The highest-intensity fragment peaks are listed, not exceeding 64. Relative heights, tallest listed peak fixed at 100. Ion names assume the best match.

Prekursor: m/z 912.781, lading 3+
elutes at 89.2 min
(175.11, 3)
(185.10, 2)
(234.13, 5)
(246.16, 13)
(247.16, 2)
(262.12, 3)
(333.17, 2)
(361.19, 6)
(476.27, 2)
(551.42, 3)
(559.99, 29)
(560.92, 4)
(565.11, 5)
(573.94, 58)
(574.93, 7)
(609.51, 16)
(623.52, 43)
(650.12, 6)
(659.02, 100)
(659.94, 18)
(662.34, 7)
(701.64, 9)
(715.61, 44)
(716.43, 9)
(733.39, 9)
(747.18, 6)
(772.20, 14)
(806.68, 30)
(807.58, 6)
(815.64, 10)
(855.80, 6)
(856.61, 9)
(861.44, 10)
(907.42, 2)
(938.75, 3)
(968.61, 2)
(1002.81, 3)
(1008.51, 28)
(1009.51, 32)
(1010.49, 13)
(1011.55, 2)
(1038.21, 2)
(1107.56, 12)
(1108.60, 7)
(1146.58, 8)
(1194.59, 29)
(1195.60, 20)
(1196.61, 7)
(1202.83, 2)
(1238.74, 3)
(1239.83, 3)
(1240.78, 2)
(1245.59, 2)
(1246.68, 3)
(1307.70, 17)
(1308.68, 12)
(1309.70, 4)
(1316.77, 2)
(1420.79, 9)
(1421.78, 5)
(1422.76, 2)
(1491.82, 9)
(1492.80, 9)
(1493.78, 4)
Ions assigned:
y1 +R	175.11
y2 +A	246.16
y3 +D	361.19
y4 +D	476.27
y5 +W	662.34
y6 +A	733.39
y7 +Q	861.44
y8 +F	1008.51
y9 +V	1107.56
y10 +S	1194.59
y11 +L	1307.70
y12 +L	1420.79
y13 +A	1491.82
b2 +NF	262.12
b3 +A	333.17
b9	1009.51
b10 +H	1146.58
b10^2	573.94
b11 +V	1245.59
b11^2	623.52
b12 +A	1316.77
b12^2	659.02
b13^2 +L	715.61
b14^2 +L	772.20
b15^2 +S	815.64
b17^2 +VF	938.75
b18^2 +Q	1002.81
b15-H2O^2	806.68
a2	234.13
b9 iso1	1010.49
y9 iso1	1108.60
y10 iso1	1195.60
y11 iso1	1308.68
y12 iso1	1421.78
y13 iso1	1492.80
Peptide: NFAGNRFSDHVALLSVFQAWDDAR - confident
PTMs: none; Molecular formula: C123H178N36O36; Cleavages seen: 17 of 23; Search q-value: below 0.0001; Protein match: ATP-dependent RNA helicase A (DHX9, Q08211); Position in protein: 906-929; Organism: Homo sapiens; Neutral mass: 2735.321 Da

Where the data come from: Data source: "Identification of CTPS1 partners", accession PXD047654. This sample is of Homo sapiens origin. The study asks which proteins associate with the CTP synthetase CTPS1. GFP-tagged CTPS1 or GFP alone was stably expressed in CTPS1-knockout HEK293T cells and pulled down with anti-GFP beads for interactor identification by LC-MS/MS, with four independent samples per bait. Sample details: strain: HEK293T; material: cells; extract: GFP-Trap immunoprecipitate, on-bead tryptic digest. The peptides come from proteins digested with trypsin. Instrument = Orbitrap Fusion; fragmentation = HCD. MS2 resolution: low (0.5 m/z tolerance).